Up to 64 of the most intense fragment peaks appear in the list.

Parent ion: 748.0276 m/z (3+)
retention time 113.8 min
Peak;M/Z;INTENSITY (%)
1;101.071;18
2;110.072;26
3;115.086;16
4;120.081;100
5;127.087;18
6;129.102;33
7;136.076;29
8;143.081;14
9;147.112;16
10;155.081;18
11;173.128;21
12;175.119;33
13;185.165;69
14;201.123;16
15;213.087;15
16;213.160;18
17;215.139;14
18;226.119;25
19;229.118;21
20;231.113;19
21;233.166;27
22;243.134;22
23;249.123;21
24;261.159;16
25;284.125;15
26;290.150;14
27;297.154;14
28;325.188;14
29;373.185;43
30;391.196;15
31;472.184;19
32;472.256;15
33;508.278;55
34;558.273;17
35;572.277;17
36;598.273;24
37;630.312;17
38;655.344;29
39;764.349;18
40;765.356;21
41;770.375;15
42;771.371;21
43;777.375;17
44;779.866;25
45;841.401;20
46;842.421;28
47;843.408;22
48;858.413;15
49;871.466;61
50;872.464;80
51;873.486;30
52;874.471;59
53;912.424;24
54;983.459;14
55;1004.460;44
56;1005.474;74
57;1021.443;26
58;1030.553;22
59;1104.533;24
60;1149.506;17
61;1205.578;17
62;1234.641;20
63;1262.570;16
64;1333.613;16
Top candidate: LVGPMADPQALQDEFMSQHK (prob. 0.90)
Elemental formula: C97H152N26O31S2
Monoisotopic mass: 2241.0558 Da
Precursor error: +2.3 ppm
Matched intensity: 28%
Backbone bonds with an ion: 9 of 19
Protein: UspA domain-containing protein (DPMN_121496, A0A9D4GTN8)
Neutral mass: 2241.061 Da
Residues the ladder does not order: L1-V2, G3-D7, P8-Q9, D13-E14, M16-H19
Matched peaks: F immonium = 120.081 | a2 = 185.165 | y1-H2O = 129.102 | y8 = 1021.443 | H immonium = 110.072 | y13²⁺ = 779.866 | y13-NH3²⁺ = 771.371 | b2 = 213.160 | Q immonium = 101.071 | y9 = 1149.506 | y6 = 777.375 | y5 = 630.312 | y10 = 1262.570 | y1 = 147.112 | y11 = 1333.613 | int. ADP = 284.125 | int. PQA = 297.154

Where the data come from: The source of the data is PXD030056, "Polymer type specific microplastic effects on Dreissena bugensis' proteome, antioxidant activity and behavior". Source species: Dreissena rostriformis bugensis. Conditions of this sample: material: digestive gland. Protein digestion was performed with trypsin. The instrument in this experiment was Q Exactive HF-X.